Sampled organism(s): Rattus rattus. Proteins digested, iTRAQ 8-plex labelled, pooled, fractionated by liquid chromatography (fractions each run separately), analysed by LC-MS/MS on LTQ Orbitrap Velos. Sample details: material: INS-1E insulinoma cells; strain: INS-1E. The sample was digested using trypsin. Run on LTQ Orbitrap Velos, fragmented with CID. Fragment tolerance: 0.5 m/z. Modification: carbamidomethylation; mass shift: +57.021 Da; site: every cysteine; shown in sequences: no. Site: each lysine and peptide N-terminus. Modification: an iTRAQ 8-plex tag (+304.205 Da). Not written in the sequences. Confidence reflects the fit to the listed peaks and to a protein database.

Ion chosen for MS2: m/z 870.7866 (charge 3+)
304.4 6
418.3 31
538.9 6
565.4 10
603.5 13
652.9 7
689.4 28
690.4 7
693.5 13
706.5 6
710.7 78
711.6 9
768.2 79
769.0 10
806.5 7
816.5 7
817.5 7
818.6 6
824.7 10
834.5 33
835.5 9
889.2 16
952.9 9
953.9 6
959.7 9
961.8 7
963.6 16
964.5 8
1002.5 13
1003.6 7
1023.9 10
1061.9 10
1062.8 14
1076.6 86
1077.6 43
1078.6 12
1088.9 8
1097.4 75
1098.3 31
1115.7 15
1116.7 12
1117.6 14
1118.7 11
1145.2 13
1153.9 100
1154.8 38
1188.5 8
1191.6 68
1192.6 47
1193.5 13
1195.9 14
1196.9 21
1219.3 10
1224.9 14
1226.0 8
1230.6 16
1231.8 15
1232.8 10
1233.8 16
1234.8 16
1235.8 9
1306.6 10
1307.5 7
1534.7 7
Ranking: {"LFQLNREVDDLEQW(diox)IAER": 0.90}
Molecular formula: C108[13C]7H180N31[15N]O37
Calculated monoisotopic mass: 2609.3392 Da
Mass error: -0.5 ppm
Intensity explained: 69%
Bond coverage: 13 of 17
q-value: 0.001
Protein: Spectrin beta chain (Sptbn1, A6JQC5)
Peak annotations: 1153.9 b16^2; 1076.6 y8; 768.2 b10^2 or y12^2; 710.7 b9^2; 1097.4 y17^2; 1191.6 y9; 1192.6 y9 isotope; 1077.6 y8 isotope; 834.5 y6; 418.3 b1; 689.4 y5-NH3; 889.2 b12^2; 963.6 y7; 693.5 b3; 603.5 b7^2; 1145.2 b16-H2O^2; 1306.6 y10; 565.4 b2; 1061.9 b14^2; 1023.9 y16^2; 824.7 b11^2; 959.7 y15^2; 835.5 y6 isotope; 952.9 b13^2; 964.5 y7 isotope; 806.5 b4; 652.9 b8^2; 817.5 y6-NH3; 816.5 y6-H2O; 1307.5 y10 isotope; 690.4 y5-NH3 isotope; 706.5 y5; 304.4 y2